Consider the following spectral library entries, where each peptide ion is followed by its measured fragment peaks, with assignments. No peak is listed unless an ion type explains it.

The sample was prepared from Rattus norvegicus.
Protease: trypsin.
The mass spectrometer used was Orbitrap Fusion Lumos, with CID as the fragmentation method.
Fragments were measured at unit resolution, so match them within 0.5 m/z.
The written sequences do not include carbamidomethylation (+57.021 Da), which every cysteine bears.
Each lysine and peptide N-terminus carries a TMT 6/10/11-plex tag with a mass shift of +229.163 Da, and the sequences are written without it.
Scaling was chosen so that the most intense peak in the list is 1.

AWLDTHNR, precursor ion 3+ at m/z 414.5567
175.12[0.03] = y1; 213.71[0.21] = y3^2+; 264.20[1.00] = y4^2+; 272.15[0.04] = y2-NH3; 289.18[0.21] = y2
301.17[0.05] = b1; 321.71[0.09] = y5^2+; 378.21[0.03] = y6^2+; 426.20[0.18] = y3; 487.26[0.18] = b2
488.16[0.03] = b2 M+1; 527.23[0.11] = y4; 528.23[0.03] = y4 M+1; 534.22[0.05] = b7^2+; 600.31[0.11] = b3
601.28[0.03] = b3 M+1; 642.23[0.16] = y5; 643.25[0.04] = y5 M+1; 715.38[0.57] = b4; 716.35[0.10] = b4 M+1
816.44[0.05] = b5
Certainty: very high